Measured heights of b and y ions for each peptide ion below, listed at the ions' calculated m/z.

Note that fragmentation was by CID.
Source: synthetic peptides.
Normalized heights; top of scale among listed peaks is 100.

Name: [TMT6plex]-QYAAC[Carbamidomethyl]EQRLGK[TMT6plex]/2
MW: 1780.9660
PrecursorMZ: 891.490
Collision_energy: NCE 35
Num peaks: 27
358.229 43 b1
376.276 70 y1
415.774 9 y5^2+
433.297 11 y2
521.292 55 b2
546.381 34 y3
592.329 57 b3
595.829 4 y8^2+
618.803 17 b8^2+
631.348 11 y9^2+
663.366 42 b4
675.345 8 b9^2+
702.482 23 y4
703.856 11 b10^2+
712.880 47 y10^2+
823.397 13 b5
830.541 100 y5
952.440 66 b6
959.584 23 y6
1080.498 11 b7
1119.614 38 y7
1190.651 45 y8
1236.599 30 b8
1261.688 34 y9
1349.683 17 b9
1406.705 30 b10
1424.752 66 y10

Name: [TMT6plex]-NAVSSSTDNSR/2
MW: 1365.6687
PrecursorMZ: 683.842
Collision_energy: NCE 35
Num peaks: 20
262.151 3 y2
344.213 31 b1
376.194 98 y3
415.250 37 b2
476.720 1 y9^2+
491.221 7 y4
514.319 43 b3
592.269 7 y5
601.351 26 b4
679.301 1 y6
688.383 7 b5
766.333 15 y7
775.415 6 b6
853.365 45 y8
876.462 9 b7
952.433 31 y9
991.489 100 b8
1023.470 24 y10
1105.532 9 b9
1192.564 16 b10

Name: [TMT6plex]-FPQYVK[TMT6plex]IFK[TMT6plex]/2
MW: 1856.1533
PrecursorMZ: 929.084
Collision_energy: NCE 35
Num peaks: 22
376.276 14 y1
377.239 18 b1
474.291 1 b2
523.344 9 y2
546.881 4 y5^2+
602.350 3 b3
611.373 5 b6^2+
628.413 5 y6^2+
636.428 7 y3
667.915 4 b7^2+
692.442 3 y7^2+
741.450 100 b8^2+
765.413 7 b4
864.482 15 b5
993.686 15 y4
1092.755 6 y5
1221.740 7 b6
1255.818 4 y6
1334.824 7 b7
1383.876 3 y7
1480.929 44 y8
1481.892 29 b8

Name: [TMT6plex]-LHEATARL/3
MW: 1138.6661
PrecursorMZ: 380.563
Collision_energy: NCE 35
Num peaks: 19
132.102 3 y1
230.648 7 y4^2+
240.660 31 b2^2+
266.166 1 y5^2+
288.203 9 y2
305.182 90 b3^2+
330.687 3 y6^2+
340.700 61 b4^2+
343.254 100 b1
359.240 15 y3
391.224 2 b5^2+
399.217 2 y7^2+
426.742 1 b6^2+
460.288 53 y4
480.313 57 b2
504.793 2 b7^2+
531.325 52 y5
609.356 3 b3
660.367 15 y6

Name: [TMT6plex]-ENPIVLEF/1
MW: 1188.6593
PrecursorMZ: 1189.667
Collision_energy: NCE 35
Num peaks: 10
359.213 3 b1
473.256 14 b2
507.281 2 y4
570.308 9 b3
683.393 41 b4
717.418 3 y6
782.461 70 b5
831.461 1 y7
895.545 58 b6
1024.588 100 b7

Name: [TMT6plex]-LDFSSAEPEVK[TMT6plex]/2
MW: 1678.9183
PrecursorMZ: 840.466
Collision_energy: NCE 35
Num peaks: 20
343.254 8 b1
376.276 19 y1
458.281 47 b2
475.344 23 y2
604.387 3 y3
605.350 12 b3
692.382 12 b4
701.440 100 y4
779.414 13 b5
830.482 7 y5
850.451 10 b6
901.519 10 y6
979.493 78 b7
988.551 13 y7
1075.583 17 y8
1076.546 6 b8
1205.589 21 b9
1222.652 34 y9
1304.657 13 b10
1337.679 12 y10

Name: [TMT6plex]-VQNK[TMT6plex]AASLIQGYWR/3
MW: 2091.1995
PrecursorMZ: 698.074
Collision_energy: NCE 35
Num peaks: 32
329.239 16 b1
361.198 4 y2
457.297 9 b2
464.803 35 b4^2+
500.321 43 b5^2+
524.262 9 y3
535.840 30 b6^2+
547.293 3 y9^2+
571.340 8 b3
579.356 44 b7^2+
581.283 19 y4
582.812 2 y10^2+
635.898 100 b8^2+
709.342 17 y5
756.469 42 b10^2+
761.441 16 y11^2+
784.980 39 b11^2+
818.462 25 y12^2+
822.426 26 y6
866.512 43 b12^2+
882.491 76 y13^2+
928.598 3 b4
935.510 13 y7
959.551 33 b13^2+
999.635 2 b5
1022.542 25 y8
1070.672 3 b6
1093.579 18 y9
1157.704 1 b7
1164.616 16 y10
1270.788 2 b8
1383.872 2 b9

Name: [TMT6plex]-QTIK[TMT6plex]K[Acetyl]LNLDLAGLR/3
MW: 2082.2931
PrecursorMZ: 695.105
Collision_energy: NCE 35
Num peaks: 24
345.224 1 y3
358.229 5 b1
416.262 2 y4
459.276 3 b2
465.313 7 b4^2+
529.346 46 y5
550.366 20 b5^2+
572.361 3 b3
606.908 11 b6^2+
644.373 5 y6
663.929 13 b7^2+
720.471 8 b8^2+
756.477 11 y11^2+
757.457 5 y7
777.985 100 b9^2+
813.019 6 y12^2+
834.527 6 b10^2+
863.543 17 y13^2+
870.045 13 b11^2+
871.500 11 y8
898.556 22 b12^2+
955.098 13 b13^2+
984.584 6 y9
1154.689 3 y10

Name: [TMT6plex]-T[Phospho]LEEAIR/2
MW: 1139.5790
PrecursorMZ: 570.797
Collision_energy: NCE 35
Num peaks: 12
175.119 33 y1
288.203 10 y2
359.240 88 y3
411.184 41 b1
488.283 86 y4
524.268 9 b2
617.325 27 y5
653.311 57 b3
730.409 100 y6
782.353 59 b4
853.391 32 b5
966.475 42 b6

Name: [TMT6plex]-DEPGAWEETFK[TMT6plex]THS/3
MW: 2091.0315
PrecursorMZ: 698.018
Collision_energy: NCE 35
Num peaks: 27
243.109 5 y2
344.156 11 y3
345.197 36 b1
351.211 3 y4^2+
424.745 4 y5^2+
474.240 36 b2
475.269 23 y6^2+
539.790 11 y7^2+
571.292 7 b3
604.311 7 y8^2+
628.314 29 b4
699.351 30 b5
701.414 16 y4
732.870 5 y10^2+
761.380 7 y11^2+
809.907 19 y12^2+
848.483 26 y5
874.428 81 y13^2+
885.430 40 b6
925.472 100 b12^2+
949.530 16 y6
1014.473 23 b7
1078.573 10 y7
1143.516 14 b8
1207.616 4 y8
1244.563 4 b9
1391.632 1 b10

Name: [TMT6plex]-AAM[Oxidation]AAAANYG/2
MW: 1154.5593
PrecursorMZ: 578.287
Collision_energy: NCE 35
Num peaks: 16
239.103 39 y2
301.207 3 b1
353.146 24 y3
372.244 11 b2
424.183 37 y4
495.220 11 y5
519.280 26 b3
566.257 11 y6
590.317 8 b4
637.294 3 y7
661.354 34 b5
732.391 61 b6
784.329 66 y8
803.428 39 b7
855.367 100 y9
917.471 34 b8

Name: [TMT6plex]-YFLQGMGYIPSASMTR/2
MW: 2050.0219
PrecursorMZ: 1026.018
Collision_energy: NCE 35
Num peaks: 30
393.234 23 b1
407.207 1 y3
494.239 3 y4
513.258 2 y9^2+
540.302 41 b2
541.769 8 y10^2+
565.276 3 y5
635.800 1 y12^2+
652.308 6 y6
653.386 30 b3
749.361 100 y7
756.371 2 y14^2+
781.445 43 b4
838.466 31 b5
862.445 26 y8
969.507 35 b6
1026.528 4 b7
1082.530 46 y10
1189.591 60 b8
1213.570 16 y11
1270.592 68 y12
1302.675 70 b9
1398.650 31 y13
1399.728 11 b10
1486.760 2 b11
1511.734 22 y14
1557.797 2 b12
1644.829 1 b13
1658.803 23 y15
1876.917 6 b15

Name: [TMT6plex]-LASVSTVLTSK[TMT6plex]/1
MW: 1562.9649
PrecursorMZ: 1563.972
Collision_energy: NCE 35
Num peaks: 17
463.308 8 y2
501.323 15 b3
564.355 20 y3
600.392 23 b4
677.440 41 y4
687.424 23 b5
776.508 13 y5
788.472 40 b6
877.556 15 y6
887.540 71 b7
964.588 43 y7
1000.624 100 b8
1063.656 13 y8
1101.672 49 b9
1150.688 29 y9
1188.704 7 b10
1221.725 41 y10